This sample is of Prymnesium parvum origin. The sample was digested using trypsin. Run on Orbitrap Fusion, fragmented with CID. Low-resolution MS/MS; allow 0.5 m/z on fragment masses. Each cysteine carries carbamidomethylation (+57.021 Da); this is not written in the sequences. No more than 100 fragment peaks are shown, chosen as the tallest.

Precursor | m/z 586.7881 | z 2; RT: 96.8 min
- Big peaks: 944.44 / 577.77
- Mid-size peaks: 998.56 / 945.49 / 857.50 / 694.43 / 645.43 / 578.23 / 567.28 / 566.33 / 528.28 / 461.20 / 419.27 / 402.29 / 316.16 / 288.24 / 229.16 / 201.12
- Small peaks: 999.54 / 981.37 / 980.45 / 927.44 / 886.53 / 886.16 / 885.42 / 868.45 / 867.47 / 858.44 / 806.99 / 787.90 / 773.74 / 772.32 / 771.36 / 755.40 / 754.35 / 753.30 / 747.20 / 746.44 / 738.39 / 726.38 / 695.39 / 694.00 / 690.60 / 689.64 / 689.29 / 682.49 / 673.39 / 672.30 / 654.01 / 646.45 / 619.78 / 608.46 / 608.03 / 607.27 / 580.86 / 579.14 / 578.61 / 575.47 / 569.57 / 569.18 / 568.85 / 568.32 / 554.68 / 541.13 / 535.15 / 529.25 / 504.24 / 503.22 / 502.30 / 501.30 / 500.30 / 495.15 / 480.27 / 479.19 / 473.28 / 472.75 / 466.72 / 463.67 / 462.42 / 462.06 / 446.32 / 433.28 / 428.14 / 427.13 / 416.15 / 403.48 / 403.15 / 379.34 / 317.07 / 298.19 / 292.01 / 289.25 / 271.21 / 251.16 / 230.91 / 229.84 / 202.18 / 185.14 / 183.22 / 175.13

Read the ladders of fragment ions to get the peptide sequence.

Precursor (2+) at m/z 586.7881: neutral mass 1171.562 Da.

y series, reading in from the C-terminus, initial value water plus a proton (19.018):
y1 175.13: +156.11 = R
y2 288.24: +113.11 = L/I
y3 419.27: +131.03 = M
y4 566.33: +147.06 = F
y5 694.43: +128.10 = K/Q
y6 857.50: +163.07 = Y
y7 944.44: +86.94 = S
Step from the final y ion to the whole peptide (MH+): 228.13 = perhaps D + L/I, or E + V, or M + P, or N + N (order unknown)

Reading the b ions from the N-terminus, with a proton (1.007) as the start:
b2 229.16: +228.15 = perhaps D + L/I, or E + V, or M + P, or N + N (order unknown)
b3 316.16: +87.00 = S
b4 479.19: +163.03 = Y
b5 607.27: +128.08 = K/Q
b7 885.42: +278.15 = perhaps D + Y, or F + M, or M + M(+15.99) (order unknown)
b8 998.56: +113.14 = L/I
Going from the last b ion to the whole peptide (MH+ minus water): 156.00 = R

Partial sequence: [228.15 Da]SY(K/Q)FMLR. Read L as L or I.

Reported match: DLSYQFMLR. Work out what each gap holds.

228.15 Da is DL, whose residues add up to 228.111.
Calculated mass 1171.570 Da; observed 1171.562 Da.

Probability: 99%
Marked peaks:
| m/z | ion |
|---|---|
| 175.13 | y(1) |
| 201.12 | a(2) |
| 229.16 | b(2) |
| 271.21 | y(2)-NH3 |
| 288.24 | y(2) |
| 298.19 | b(3)-H2O |
| 316.16 | b(3) |
| 402.29 | y(3)-NH3 |
| 403.15 | y(3)-NH3 iso1 |
| 419.27 | y(3) |
| 461.20 | b(4)-H2O |
| 462.06 | b(4)-H2O iso1 |
| 472.75 | y(7)++ |
| 479.19 | b(4) |
| 480.27 | b(4) iso1 |
| 566.33 | y(4) |
| 577.77 | p-H2O++ |
| 607.27 | b(5) |
| 694.43 | y(5) |
| 695.39 | y(5) iso1 |
| 857.50 | y(6) |
| 858.44 | y(6) iso1 |
| 867.47 | b(7)-H2O |
| 885.42 | b(7) |
| 944.44 | y(7) |
| 945.49 | y(7) iso1 |
| 980.45 | b(8)-H2O |
| 998.56 | b(8) |
| 999.54 | b(8) iso1 |